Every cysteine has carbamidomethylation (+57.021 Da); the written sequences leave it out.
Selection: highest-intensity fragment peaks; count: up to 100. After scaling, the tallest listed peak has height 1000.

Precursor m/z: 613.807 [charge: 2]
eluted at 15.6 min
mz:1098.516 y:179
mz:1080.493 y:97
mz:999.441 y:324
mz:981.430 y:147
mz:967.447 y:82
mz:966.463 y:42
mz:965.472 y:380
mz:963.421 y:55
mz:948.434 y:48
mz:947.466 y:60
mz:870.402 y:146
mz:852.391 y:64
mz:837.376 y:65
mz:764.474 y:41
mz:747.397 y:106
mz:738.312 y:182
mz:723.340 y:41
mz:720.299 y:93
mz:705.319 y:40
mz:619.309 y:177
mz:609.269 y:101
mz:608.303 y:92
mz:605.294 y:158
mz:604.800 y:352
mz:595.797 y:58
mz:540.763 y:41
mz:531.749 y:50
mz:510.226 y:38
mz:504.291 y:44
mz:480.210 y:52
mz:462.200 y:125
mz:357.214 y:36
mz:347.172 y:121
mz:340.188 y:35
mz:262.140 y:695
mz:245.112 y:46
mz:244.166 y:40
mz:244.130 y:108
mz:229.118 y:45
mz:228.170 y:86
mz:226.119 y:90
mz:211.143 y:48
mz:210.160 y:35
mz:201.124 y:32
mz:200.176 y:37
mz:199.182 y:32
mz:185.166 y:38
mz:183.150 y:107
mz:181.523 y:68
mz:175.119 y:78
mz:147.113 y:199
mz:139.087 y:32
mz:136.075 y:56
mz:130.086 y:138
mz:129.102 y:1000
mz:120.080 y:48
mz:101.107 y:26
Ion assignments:
101.107,a1
120.080,immonium F
129.102,y1-H2O
130.086,y1-NH3
147.113,y1
200.176,a2
201.124,int. VE-CO
210.160,b2-H2O
211.143,b2-NH3
228.170,b2
229.118,int. VE
244.130,y2-H2O
245.112,y2-NH3
262.140,y2
340.188,b3-NH3
347.172,int. KW[Dioxidation]
357.214,b3
462.200,y3-H2O
480.210,y3
531.749,b8-H2O²⁺
604.800,prec-H2O²⁺
605.294,prec-NH3²⁺
608.303,y4
609.269,int. FDKW[Dioxidation]
619.309,b5
705.319,y5-H2O
723.340,y5
747.397,b6
852.391,y6-H2O
870.402,y6
947.466,b7-H2O
948.434,b7-NH3
965.472,b7
981.430,y7-H2O
999.441,y7
1080.493,b8
1098.516,y8
Candidate sequences:
* KVEFDKW[Dioxidation]DK | 90%
Modified residues: dioxidation on W7; Backbone bonds with an ion: 8 of 8; Order taken from the database: none

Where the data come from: Sample species: Lathyrus oleraceus. Digestion of the proteins employed trypsin. Instrument = Orbitrap Eclipse.